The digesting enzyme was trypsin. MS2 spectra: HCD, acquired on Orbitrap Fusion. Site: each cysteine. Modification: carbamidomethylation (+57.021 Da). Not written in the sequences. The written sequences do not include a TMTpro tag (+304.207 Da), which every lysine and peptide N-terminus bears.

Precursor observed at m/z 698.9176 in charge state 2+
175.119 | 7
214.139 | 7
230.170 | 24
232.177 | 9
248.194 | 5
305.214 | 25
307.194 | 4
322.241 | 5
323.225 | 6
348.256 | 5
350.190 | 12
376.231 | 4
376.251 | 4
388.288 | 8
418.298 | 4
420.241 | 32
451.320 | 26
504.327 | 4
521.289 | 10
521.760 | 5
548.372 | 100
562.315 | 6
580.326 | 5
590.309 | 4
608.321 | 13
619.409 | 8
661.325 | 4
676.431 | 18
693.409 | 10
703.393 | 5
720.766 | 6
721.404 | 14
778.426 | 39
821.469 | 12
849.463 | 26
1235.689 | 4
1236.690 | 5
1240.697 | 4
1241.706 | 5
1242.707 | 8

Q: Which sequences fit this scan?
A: DTSLGAPK
P(correct): 0.99
Could also be: n/a

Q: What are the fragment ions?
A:
- 451.320: y1
- 548.372: y2
- 619.409: y3
- 676.431: y4
- 420.241: b1
- 521.289: b2
- 608.321: b3
- 721.404: b4
- 778.426: b5
- 849.463: b6
- 590.309: b3-H2O
- 703.393: b4-H2O
- 580.326: a3
- 693.409: a4
- 821.469: a6
- 305.214: cleaved tag

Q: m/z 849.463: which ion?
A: At m/z 849.463: b6, corresponding to the first 6 residues (DTSLGA), charge 1+.